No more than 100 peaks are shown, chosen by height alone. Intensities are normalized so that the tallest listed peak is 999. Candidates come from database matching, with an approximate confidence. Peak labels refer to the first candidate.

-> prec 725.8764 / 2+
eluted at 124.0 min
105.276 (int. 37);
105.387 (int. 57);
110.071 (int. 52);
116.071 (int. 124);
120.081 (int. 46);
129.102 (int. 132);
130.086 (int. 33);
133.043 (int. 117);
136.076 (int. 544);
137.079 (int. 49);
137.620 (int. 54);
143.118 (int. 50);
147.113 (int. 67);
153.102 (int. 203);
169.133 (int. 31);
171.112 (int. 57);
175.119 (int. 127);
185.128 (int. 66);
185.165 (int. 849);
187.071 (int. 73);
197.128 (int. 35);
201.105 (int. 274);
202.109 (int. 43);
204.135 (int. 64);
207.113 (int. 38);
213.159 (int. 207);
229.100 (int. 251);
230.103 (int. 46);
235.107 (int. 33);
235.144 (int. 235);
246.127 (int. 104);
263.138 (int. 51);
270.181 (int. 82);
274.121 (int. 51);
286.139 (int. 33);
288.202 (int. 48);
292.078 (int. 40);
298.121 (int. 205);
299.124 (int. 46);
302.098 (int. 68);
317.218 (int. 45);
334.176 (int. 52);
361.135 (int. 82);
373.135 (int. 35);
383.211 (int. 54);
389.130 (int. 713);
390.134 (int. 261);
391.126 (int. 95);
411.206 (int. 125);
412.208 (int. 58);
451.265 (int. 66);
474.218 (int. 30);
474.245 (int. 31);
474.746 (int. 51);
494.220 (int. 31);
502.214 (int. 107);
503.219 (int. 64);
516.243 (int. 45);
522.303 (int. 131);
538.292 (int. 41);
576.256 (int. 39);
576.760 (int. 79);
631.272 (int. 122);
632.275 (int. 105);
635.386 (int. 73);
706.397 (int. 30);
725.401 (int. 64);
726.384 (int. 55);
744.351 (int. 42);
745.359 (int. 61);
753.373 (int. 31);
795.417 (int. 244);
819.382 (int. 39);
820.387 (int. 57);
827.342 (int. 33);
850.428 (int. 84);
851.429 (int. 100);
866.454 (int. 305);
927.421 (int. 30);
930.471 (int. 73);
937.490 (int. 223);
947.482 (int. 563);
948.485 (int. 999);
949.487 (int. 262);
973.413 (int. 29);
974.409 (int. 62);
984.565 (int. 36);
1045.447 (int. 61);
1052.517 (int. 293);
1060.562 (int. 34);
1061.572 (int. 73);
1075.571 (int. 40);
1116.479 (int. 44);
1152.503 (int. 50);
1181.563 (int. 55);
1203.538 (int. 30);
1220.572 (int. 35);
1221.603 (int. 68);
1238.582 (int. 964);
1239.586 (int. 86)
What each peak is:
m/z 175.119: y1
m/z 288.202: y2
m/z 451.265: y3
m/z 522.303: y4
m/z 635.386: y5
m/z 795.417: y6
m/z 866.454: y7
m/z 937.490: y8
m/z 1052.517: y9
m/z 1181.563: y10
m/z 1238.582: y11
m/z 213.159: b2
m/z 270.181: b3
m/z 1220.572: y11-H2O
m/z 185.165: a2
m/z 302.098: internal GED
m/z 373.135: internal GEDA
m/z 133.043: imm. C(cam)
m/z 136.076: imm. Y
m/z 137.079: imm. Y isotope
m/z 1239.586: y11 isotope
Sequences that fit:
1) VIGEDAAC[Carbamidomethyl]IAYIR, 0.90
Mass error: +6.6 ppm
Observed mass: 1449.738 Da
Order not fixed by the main ion series: V1-I2

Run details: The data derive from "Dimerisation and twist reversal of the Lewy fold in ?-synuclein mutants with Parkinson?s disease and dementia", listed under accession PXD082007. The sample is from Homo sapiens. Conditions of this sample: material: brain; extract: sarkosyl-insoluble fraction; clinical group: Parkinson's disease; method: label-free LC-MS/MS, Q Exactive Plus. Proteolysis: trypsin. Fragment ions were generated by HCD.